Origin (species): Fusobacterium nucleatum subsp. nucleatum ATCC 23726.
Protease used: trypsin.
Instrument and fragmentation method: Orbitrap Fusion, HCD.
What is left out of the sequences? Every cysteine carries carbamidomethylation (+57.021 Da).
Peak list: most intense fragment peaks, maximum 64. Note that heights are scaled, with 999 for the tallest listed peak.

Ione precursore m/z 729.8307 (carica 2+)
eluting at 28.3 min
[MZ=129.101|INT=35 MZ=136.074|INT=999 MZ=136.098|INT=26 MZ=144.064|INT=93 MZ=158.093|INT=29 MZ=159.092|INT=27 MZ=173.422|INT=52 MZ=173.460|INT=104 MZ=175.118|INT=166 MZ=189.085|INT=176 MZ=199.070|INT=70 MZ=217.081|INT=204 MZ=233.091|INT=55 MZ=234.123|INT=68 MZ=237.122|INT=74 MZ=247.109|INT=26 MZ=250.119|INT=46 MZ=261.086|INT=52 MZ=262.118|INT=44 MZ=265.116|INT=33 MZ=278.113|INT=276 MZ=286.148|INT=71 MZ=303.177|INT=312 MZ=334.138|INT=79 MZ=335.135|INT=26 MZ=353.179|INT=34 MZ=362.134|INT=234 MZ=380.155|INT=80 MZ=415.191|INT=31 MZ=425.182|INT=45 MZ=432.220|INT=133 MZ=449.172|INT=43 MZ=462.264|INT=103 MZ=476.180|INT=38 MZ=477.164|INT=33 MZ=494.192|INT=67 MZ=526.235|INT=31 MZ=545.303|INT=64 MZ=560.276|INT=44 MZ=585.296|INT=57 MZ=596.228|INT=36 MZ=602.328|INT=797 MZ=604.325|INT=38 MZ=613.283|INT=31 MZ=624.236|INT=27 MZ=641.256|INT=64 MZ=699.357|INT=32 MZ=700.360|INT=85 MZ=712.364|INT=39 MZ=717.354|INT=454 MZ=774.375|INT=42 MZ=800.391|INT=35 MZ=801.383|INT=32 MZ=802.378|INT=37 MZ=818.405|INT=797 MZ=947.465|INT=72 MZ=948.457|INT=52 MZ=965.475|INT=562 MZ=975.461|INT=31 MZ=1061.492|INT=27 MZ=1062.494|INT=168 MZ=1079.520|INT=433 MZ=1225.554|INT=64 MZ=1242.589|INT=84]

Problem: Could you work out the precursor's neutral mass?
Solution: 1457.647 Da; that is (m/z − 1.00728) times 2.

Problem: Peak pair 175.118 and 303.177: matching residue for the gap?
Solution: The residue matching the gap of 128.059 is glutamine (Q), residue mass 128.059.

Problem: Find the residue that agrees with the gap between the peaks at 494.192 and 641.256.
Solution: Taking the difference yields 147.064, in agreement with phenylalanine (F), residue mass 147.068.

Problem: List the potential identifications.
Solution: DTYNFTDGLEQR
Assignment confidence: 99%

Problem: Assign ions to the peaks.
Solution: 136.07 imm(Y), 158.09 y1-NH3, 175.12 y1, 189.09 a2, 199.07 b2-H2O, 217.08 b2, 234.12 internal NF-CO, 250.12 internal YN-CO, 262.12 internal NF, 278.11 internal YN, 286.15 y2-NH3, 303.18 y2, 362.13 b3-H2O, 415.19 y3-NH3, 425.18 internal YNF, 432.22 y3, 476.18 b4-H2O, 477.16 b4-NH3, 494.19 b4, 526.24 internal TYNF, 545.30 y4, 585.30 y5-NH3, 602.33 y5, 613.28 y10-NH3(2+), 624.24 b5-NH3, 641.26 b5, 717.35 y6, 800.39 y7-H2O, 801.38 y7-NH3, 818.41 y7, 947.47 y8-H2O, 948.46 y8-NH3, 965.48 y8, 1061.49 y9-H2O, 1062.49 y9-NH3, 1079.52 y9, 1225.55 y10-NH3, 1242.59 y10

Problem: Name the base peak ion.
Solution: What appears at m/z 136.074 is imm(Y), namely the immonium ion of tyrosine.

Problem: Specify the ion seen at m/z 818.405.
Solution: Ion y7 is the peak at m/z 818.405: the last 7 residues (TDGLEQR), charge 1+.

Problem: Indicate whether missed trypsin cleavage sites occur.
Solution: Zero missed sites.

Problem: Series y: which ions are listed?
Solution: y1, y2, y3, y4, y5, y6, y7, y8, y9 and y10.